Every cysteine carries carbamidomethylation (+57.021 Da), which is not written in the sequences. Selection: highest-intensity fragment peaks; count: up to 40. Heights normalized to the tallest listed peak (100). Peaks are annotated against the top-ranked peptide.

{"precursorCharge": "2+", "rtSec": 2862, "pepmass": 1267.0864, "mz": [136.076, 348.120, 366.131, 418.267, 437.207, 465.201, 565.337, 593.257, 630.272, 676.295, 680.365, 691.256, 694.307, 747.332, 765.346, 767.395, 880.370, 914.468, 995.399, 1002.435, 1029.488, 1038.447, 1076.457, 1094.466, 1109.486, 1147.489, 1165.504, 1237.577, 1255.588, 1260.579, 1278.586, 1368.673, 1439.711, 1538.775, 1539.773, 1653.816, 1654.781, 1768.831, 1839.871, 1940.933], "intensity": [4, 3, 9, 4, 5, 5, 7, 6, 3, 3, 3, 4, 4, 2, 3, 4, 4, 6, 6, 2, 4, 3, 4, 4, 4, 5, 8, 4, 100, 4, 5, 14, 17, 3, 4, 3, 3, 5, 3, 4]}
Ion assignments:
| m/z | ion |
|---|---|
| 418.267 | y4 |
| 565.337 | y5 +F |
| 680.365 | y6 +D |
| 767.395 | y7 +S |
| 914.468 | y8 +F |
| 1029.488 | y9 +D |
| 1255.588 | y11 +PE |
| 1368.673 | y12 +I |
| 1439.711 | y13 +A |
| 1538.775 | y14 +V |
| 1653.816 | y15 +D |
| 1768.831 | y16 +D |
| 1839.871 | y17 +A |
| 1940.933 | y18 +T |
| 366.131 | b3 +YSD |
| 465.201 | b4 +V |
| 593.257 | b5 +Q |
| 694.307 | b6 +T |
| 765.346 | b7 +A |
| 880.370 | b8 +D |
| 995.399 | b9 +D |
| 1094.466 | b10 +V |
| 1165.504 | b11 +A |
| 1278.586 | b12 +I |
| 1237.577 | y11-H2O |
| 348.120 | b3-H2O |
| 676.295 | b6-H2O |
| 747.332 | b7-H2O |
| 1076.457 | b10-H2O |
| 1147.489 | b11-H2O |
| 1260.579 | b12-H2O |
| 437.207 | a4 |
| 691.256 | int PEDFSD |
| 136.076 | Y immonium |
| 1539.773 | y14 M+1 |
Candidate: YSDVQTADDVAIPEDFSDFSLAK
How sure: 99%
Modified residues: none
Elemental formula: C112H165N25O42
Precursor mass error: +1.5 ppm
Share of listed intensity explained: 95%
Protein match: Testis-expressed protein 9 (TEX9, Q8N6V9)
Location: 137-159
Taxon: Homo sapiens
Precursor neutral mass: 2532.158 Da

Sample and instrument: Sampled organism(s): Homo sapiens. Digestion of the proteins employed trypsin. Fragmentation type: HCD.